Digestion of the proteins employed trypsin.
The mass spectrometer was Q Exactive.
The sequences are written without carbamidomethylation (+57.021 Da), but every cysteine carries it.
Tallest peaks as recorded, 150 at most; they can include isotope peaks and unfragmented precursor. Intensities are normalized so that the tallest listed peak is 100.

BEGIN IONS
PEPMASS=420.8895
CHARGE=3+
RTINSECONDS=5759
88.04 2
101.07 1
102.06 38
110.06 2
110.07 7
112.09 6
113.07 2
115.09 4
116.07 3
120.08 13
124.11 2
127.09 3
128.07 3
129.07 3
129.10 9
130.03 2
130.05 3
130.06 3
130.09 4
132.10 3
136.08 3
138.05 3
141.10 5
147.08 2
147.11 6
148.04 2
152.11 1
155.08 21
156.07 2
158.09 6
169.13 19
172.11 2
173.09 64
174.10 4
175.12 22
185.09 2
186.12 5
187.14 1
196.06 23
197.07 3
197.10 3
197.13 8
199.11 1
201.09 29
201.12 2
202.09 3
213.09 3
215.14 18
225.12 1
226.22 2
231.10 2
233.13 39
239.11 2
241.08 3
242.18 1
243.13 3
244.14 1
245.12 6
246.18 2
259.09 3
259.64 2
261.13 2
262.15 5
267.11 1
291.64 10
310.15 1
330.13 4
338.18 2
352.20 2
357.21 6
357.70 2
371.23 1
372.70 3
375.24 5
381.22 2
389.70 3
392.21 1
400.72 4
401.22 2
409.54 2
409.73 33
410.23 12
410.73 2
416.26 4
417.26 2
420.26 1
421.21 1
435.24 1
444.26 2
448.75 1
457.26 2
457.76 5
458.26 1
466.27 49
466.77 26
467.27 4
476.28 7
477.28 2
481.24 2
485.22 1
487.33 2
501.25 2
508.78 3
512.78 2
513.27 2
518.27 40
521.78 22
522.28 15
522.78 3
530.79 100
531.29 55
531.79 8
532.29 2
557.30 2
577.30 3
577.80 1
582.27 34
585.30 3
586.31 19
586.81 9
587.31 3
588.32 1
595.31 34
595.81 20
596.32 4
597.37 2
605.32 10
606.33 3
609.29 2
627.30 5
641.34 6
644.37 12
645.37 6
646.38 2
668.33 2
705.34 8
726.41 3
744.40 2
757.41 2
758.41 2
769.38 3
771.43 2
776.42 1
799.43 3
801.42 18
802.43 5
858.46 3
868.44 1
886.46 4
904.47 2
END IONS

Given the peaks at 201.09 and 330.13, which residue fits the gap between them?
A gap of 129.04 fits glutamate (E), residue mass 129.04.

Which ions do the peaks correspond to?
175.12 y1 +R, 262.15 y2 +S, 375.24 y3 +L, 476.28 y4 +T, 605.32 y5 +E, 381.22 y6++ +R, 409.73 y7++ +G, 466.27 y8++ +I, 530.79 y9++ +E, 595.31 y10++ +E, 201.09 b2 +AE, 330.13 b3 +E, 158.09 y1-NH3, 244.14 y2-H2O, 245.12 y2-NH3, 744.40 y6-NH3, 372.70 y6-NH3++, 801.42 y7-NH3, 400.72 y7-H2O++, 401.22 y7-NH3++, 457.26 y8-H2O++, 457.76 y8-NH3++, 521.78 y9-H2O++, 586.31 y10-H2O++, 173.09 a2, 187.14 internal-TL-CO, 197.13 internal-TL-H2O, 201.12 internal-LS, 213.09 internal-ET-H2O, 215.14 internal-TL, 225.12 internal-EI-H2O, 231.10 internal-ET, 241.08 internal-EE-H2O, 243.13 internal-EI, 259.09 internal-EE, 102.06 Imm-E, 112.09 Imm-R-NH3, 174.10 a2 13C, 202.09 b2 13C, 410.23 y7++ 13C, 410.73 y7++ 13C2, 458.26 y8-NH3++ 13C, 466.77 y8++ 13C, 467.27 y8++ 13C2, 477.28 y4 13C, 522.28 y9-H2O++ 13C, 531.29 y9++ 13C, 531.79 y9++ 13C2, 532.29 y9++ 13C3, 586.81 y10-H2O++ 13C, 587.31 y10-H2O++ 13C2, 595.81 y10++ 13C, 596.32 y10++ 13C2, 606.33 y5 13C, 802.43 y7-NH3 13C

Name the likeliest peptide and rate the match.
AEEIGRETLSR [high, 99%]

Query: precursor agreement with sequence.
Theoretical m/z = 420.8896, thus error = -0.2 ppm.

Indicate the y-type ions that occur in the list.
y1, y2, y3, y4, y5, y6, y7, y8, y9 and y10.

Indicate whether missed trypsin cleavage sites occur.
After R6; 1 in total.

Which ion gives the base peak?
The identity of the m/z 530.79 peak is y9++: the last 9 residues (EIGRETLSR), charge 2+.